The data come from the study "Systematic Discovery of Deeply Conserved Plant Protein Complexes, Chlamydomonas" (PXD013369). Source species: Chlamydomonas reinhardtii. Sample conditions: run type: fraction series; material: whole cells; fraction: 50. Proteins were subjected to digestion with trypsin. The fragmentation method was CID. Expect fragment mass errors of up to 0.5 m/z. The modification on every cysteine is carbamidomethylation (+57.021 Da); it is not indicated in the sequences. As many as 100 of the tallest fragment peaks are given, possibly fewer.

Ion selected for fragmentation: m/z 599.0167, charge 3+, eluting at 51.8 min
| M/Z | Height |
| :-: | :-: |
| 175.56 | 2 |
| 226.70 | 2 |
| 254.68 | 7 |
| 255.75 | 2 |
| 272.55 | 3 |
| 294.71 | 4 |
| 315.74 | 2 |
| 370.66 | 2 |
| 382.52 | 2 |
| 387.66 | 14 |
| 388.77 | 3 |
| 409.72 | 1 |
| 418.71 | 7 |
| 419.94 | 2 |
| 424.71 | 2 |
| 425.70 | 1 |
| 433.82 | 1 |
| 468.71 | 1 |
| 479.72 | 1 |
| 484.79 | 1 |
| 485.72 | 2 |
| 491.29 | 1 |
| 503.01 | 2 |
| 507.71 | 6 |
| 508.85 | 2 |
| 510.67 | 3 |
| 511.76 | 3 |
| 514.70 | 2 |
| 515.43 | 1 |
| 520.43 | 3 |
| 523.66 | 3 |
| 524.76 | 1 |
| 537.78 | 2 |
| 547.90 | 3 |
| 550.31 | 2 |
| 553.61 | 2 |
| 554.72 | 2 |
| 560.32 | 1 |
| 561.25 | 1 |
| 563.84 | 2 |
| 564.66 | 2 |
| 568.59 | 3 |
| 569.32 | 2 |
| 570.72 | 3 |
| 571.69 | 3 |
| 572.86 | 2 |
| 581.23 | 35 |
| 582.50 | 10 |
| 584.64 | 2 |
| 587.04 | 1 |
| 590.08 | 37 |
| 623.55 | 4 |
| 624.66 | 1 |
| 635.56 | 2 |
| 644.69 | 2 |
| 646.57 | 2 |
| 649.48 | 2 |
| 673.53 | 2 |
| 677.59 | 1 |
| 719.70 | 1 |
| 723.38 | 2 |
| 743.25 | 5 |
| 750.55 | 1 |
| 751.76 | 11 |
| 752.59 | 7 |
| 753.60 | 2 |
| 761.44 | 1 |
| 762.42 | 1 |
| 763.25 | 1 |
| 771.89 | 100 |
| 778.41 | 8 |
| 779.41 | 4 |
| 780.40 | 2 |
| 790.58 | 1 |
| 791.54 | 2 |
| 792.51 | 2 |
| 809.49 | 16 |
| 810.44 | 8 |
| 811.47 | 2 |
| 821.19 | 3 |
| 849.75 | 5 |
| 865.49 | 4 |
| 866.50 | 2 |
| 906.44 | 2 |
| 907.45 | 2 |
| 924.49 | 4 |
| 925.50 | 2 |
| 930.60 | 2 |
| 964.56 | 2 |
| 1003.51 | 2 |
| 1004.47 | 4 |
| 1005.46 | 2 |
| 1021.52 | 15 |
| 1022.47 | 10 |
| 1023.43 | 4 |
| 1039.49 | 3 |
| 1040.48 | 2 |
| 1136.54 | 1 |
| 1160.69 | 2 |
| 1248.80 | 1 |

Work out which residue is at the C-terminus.
The residue is lysine (K).

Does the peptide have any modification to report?
Negative.

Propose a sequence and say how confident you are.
{"PGVPGVKPVVIELTDFK": 0.99}

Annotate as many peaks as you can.
623.55 = y5, 865.49 = y7, 1160.69 = y10, 581.23 = y10++, 723.38 = y13++, 771.89 = y14++, 821.19 = y15++, 849.75 = y16++, 635.56 = b7, 751.76 = b15++, 624.66 = y5 isotope, 866.50 = y7 isotope

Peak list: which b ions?
b7 and b15.